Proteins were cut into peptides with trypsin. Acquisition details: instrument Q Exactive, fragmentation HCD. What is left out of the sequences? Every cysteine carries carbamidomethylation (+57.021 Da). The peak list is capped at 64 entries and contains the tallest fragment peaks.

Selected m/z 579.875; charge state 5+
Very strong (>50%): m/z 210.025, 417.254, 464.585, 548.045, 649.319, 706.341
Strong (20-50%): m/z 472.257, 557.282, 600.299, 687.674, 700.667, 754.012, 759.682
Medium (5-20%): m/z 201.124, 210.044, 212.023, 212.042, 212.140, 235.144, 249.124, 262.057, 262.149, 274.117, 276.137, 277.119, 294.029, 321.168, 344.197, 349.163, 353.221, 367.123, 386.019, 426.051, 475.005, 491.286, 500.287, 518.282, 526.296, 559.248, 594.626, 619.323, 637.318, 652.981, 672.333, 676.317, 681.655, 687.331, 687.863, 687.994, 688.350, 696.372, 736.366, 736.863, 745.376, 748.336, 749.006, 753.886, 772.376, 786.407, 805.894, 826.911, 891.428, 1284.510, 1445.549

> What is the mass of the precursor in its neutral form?
Multiplying (m/z − 1.00728) by 5 gives a neutral mass of 2894.339 Da.

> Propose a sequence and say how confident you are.
M[Oxidation]KPVFCGNFEYDARESDLERLFR (prob. 99%)

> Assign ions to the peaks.
mz,ion
417.25,y6(2+)
518.28,y8(2+) +SD
696.37,y11(2+) +ARE
464.59,y11(3+)
753.89,y12(2+) +D
557.28,y13(3+) +Y
600.30,y14(3+) +E
649.32,y15(3+) +F
687.33,y16(3+) +N
706.34,y17(3+) +G
759.68,y18(3+) +C
276.14,b2 +M[Oxidation]K
472.26,b4 +PV
619.32,b5 +F
687.86,y11-17(2+)
745.38,y12-17(2+)
826.91,y13-17(2+)
891.43,y14-17(2+)
212.14,b2-64
772.38,b7-64
249.12,int. FE-28
277.12,int. FE
344.20,int. PVF

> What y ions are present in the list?
y6, y8, y11, y12, y13, y14, y15, y16, y17 and y18.